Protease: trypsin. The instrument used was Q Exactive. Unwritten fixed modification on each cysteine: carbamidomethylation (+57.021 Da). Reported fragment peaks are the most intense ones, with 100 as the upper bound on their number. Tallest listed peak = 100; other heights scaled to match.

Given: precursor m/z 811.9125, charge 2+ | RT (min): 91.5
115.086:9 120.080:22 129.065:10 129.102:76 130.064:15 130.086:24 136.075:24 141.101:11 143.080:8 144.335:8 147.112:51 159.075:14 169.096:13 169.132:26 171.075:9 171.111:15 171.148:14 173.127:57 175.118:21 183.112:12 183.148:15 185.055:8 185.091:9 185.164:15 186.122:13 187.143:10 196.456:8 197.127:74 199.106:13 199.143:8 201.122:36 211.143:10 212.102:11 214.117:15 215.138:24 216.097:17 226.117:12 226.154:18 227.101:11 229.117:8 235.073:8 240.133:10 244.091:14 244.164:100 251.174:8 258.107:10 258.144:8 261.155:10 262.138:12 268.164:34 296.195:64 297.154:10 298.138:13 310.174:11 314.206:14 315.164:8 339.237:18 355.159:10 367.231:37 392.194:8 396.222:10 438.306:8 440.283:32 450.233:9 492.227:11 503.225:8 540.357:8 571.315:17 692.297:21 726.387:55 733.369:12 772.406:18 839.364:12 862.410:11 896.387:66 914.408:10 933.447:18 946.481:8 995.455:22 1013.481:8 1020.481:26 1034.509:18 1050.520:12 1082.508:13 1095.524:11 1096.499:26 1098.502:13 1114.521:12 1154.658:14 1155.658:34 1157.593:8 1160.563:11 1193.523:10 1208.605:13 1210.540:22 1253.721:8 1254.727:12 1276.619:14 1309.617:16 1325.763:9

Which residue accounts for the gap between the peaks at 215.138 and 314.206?
The interval measures 99.068 and matches valine (V), residue mass 99.068.

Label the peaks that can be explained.
ion	m/z
y1+ +K	147.112
y2+ +N	261.155
y3+ +M	392.194
y6+ +GDQ	692.297
y7+ +F	839.364
y8+ +G	896.387
y9+ +V	995.455
y10+ +T	1096.499
y11+ +N	1210.540
y12+ +V	1309.617
b2+ +LT	215.138
b3+ +V	314.206
y1-H2O+	129.102
y1-NH3+	130.086
y4-NH3+	503.225
y11-NH3+	1193.523
b2-H2O+	197.127
b3-H2O+	296.195
a2+	187.143
internal-TVG-H2O	240.133
internal-TVG	258.144
internal-VNT-H2O	297.154
internal-VNT	315.164
F immonium	120.080

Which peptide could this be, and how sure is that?
LTVVNTVGFGDQMNK
Confidence in the match: 0.99

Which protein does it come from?
Septin (SEPTIN10, A0A671WNI0), residues 120 to 134.

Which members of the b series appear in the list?
b2 and b3.